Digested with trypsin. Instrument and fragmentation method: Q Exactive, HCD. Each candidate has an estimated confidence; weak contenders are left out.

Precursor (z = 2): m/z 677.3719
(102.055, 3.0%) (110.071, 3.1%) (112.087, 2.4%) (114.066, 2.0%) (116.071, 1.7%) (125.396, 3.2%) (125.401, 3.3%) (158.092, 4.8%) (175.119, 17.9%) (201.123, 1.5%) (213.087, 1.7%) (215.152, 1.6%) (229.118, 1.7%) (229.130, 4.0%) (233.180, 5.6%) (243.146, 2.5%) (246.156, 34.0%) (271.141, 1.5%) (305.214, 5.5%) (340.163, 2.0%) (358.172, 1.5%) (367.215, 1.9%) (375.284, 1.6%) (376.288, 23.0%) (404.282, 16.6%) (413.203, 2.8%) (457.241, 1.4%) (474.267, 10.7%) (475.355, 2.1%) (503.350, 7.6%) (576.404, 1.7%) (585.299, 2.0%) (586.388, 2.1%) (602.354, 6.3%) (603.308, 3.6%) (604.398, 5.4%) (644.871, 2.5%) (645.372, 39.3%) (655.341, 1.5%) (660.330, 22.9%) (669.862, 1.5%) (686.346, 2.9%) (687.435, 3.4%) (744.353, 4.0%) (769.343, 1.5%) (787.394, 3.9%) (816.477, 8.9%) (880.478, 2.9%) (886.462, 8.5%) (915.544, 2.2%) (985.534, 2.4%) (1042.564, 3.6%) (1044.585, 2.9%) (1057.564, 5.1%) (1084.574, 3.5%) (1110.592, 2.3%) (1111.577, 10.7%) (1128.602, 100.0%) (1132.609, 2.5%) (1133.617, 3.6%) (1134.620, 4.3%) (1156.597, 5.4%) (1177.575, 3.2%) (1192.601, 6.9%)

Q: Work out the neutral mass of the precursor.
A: 1352.729 Da = 2 × (m/z − 1.00728).

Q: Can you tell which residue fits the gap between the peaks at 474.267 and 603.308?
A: Peak-to-peak difference 129.041; matches glutamate (E), residue mass 129.043.

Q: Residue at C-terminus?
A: R, that is, arginine.

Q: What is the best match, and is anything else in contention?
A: (tmtpro)-VVTM(ox)EVEAR - firm

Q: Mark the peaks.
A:
mz,ion
102.055,imm E
112.087,imm R-NH3
158.092,y1-NH3+
175.119,y1+
229.130,y2-NH3+
246.156,y2+
305.214,tag ion
358.172,y3-NH3+
376.288,a1+
404.282,b1+
457.241,y4-NH3+
474.267,y4+
475.355,a2+
503.350,b2+
576.404,a3+
585.299,y5-H2O+
586.388,b3-H2O+
603.308,y5+
604.398,b3+
645.372,precursor-CH4SO++
686.346,y6-CH4SO+
687.435,b4-CH4SO+
787.394,y7-CH4SO+
816.477,b5-CH4SO+
880.478,b5+
886.462,y8-CH4SO+
915.544,b6-CH4SO+
1044.585,b7-CH4SO+

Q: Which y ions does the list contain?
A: y1, y2, y4 and y5.

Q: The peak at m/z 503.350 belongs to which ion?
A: The peak at m/z 503.350 is assigned to b2+, which represents the first 2 residues (VV), charge 1+.

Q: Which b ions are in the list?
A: b1, b2, b3 and b5.